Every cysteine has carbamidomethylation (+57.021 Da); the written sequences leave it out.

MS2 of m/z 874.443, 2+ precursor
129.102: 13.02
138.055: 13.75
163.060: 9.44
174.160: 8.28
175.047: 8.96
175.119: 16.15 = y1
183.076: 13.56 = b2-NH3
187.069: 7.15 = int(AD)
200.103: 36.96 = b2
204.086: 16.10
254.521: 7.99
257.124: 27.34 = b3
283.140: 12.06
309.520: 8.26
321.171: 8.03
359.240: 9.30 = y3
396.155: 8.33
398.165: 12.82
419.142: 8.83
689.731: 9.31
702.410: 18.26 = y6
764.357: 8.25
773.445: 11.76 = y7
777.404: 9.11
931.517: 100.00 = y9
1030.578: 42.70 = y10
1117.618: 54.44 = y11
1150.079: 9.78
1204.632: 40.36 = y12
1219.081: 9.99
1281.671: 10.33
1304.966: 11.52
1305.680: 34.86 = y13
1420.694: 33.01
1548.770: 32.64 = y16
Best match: AQGADTSSVSAATIEAIR (prob. 99%)
PTMs: none
Elemental formula: C71H122N22O29
Calculated mass: 1746.8748 Da

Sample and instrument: The enzyme used for digestion was trypsin. Measured on Q Exactive.